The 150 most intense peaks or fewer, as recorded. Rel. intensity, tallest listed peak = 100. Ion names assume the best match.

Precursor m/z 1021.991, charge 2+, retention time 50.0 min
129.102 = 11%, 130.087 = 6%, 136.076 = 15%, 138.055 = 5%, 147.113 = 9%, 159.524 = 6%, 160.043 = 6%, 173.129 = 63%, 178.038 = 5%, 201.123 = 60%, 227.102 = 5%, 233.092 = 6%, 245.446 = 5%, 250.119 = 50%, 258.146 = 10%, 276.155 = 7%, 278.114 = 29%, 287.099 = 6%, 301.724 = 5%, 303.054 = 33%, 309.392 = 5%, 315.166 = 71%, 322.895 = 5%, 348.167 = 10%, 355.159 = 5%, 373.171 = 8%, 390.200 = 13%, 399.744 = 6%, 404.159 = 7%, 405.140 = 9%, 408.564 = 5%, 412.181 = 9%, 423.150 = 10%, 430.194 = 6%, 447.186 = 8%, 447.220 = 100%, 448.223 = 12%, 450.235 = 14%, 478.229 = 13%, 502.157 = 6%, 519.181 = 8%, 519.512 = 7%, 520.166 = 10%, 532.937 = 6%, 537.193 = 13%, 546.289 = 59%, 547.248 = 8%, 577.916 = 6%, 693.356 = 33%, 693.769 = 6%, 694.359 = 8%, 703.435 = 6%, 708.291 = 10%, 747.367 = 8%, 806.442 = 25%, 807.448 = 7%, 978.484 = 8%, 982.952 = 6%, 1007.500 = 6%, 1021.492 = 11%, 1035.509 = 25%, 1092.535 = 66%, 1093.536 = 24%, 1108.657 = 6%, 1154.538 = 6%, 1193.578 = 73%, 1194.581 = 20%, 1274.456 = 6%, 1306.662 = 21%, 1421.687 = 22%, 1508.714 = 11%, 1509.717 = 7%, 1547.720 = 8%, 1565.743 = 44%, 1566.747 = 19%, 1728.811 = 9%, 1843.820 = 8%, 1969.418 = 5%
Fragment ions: y1 at 147.11, y2 at 276.16, y3 at 390.20, y4 at 447.22, y5 at 546.29, y6 at 693.36, y7 at 806.44, y9 at 978.48, y10 at 1035.51, y11 at 1092.54, y12 at 1193.58, y13 at 1306.66, y14 at 1421.69, y15 at 1508.71, y16 at 1565.74, y17 at 1728.81, b2 at 201.12, b3 at 315.17, b4 at 478.23, y1-18 at 129.10, y1-17 at 130.09, y2-18 at 258.15, y3-17 at 373.17, y4-17 at 430.19, y16-18 at 1547.72, a2 at 173.13, a4 at 450.24, internal-NY-28 at 250.12, internal-NY at 278.11, internal-GGGD at 287.10, internal-YGSD at 423.15, imm Y at 136.08, y4 M+1 at 448.22, y6 M+1 at 694.36, y7 M+1 at 807.45, y11 M+1 at 1093.54, y12 M+1 at 1194.58, y15 M+1 at 1509.72, y16 M+1 at 1566.75
Plausible peptides:
#1 TVNYGSDLTGGGDLFVGNEK: high
Mods: none; Elemental formula: C88H135N23O33; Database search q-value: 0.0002; Organism: Homo sapiens; Measured neutral mass: 2041.967 Da; Specificity: one end was not made by the enzyme

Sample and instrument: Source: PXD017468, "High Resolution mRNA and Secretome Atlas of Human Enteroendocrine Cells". Organism of origin: Homo sapiens. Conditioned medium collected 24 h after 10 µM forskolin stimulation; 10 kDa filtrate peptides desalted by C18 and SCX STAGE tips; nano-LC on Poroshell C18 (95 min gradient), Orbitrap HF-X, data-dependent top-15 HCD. Conditions of this sample: material: organoid conditioned medium; treatment: forskolin; dose: 10 µM; time: 24 h secretion after 5 days differentiation; extract: 10 kDa filtrate, endogenous peptides. The proteins underwent trypsin digestion. For these spectra the fragmentation method was HCD.